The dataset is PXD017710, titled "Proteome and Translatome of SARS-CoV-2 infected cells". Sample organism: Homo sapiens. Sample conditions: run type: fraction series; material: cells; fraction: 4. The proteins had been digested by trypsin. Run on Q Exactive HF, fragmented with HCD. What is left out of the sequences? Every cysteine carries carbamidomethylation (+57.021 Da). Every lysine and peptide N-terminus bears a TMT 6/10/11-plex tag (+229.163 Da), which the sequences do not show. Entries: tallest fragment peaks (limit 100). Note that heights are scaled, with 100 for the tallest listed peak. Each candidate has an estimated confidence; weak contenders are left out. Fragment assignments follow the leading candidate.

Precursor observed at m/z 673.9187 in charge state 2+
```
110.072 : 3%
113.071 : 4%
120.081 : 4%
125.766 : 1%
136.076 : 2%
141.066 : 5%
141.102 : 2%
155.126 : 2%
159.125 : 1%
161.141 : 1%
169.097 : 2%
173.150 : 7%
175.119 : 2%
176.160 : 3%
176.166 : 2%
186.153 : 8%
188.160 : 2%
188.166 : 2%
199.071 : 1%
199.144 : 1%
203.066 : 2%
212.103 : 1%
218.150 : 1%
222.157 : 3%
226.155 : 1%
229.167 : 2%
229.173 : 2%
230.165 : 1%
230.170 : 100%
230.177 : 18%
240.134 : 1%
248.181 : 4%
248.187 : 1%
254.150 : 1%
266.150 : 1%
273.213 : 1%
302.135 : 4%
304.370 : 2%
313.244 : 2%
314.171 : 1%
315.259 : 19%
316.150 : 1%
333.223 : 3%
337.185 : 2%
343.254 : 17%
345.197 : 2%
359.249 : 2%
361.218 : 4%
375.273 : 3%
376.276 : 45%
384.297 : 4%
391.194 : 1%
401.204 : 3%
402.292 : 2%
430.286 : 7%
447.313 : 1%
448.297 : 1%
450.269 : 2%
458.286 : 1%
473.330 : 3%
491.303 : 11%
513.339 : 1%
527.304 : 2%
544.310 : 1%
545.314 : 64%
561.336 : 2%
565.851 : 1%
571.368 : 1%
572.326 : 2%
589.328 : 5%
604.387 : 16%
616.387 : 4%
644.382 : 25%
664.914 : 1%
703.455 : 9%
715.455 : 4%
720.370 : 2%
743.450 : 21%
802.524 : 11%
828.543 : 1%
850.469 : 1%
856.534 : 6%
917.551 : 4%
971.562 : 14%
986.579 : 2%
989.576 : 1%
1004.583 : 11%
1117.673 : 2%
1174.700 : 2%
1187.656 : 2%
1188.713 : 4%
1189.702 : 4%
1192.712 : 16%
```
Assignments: 199.144: int. VV | 203.066: int. SD | 230.170: cleaved tag | 302.135: int. SDV | 314.171: int. DVV | 315.259: a1 | 343.254: b1 | 359.249: y1-NH3 | 376.276: y1 | 401.204: int. SDVV | 402.292: a2 | 430.286: b2 | 450.269: y6-H2O++ | 491.303: y2 | 527.304: b3-H2O | 545.314: b3 | 604.387: y3 | 616.387: a4 | 644.382: b4 | 664.914: p-H2O++ | 703.455: y4 | 715.455: a5 | 743.450: b5 | 802.524: y5 | 828.543: a6 | 856.534: b6 | 917.551: y6 | 971.562: b7 | 986.579: y7-H2O | 1004.583: y7
Assignment: ISDVVLDK, 99%
Modified residues: only the fixed ones
Monoisotopic mass: 1345.8223 Da
Precursor mass error: +0.4 ppm
Share of listed intensity explained: 70%
Cleavage: one end was not made by the enzyme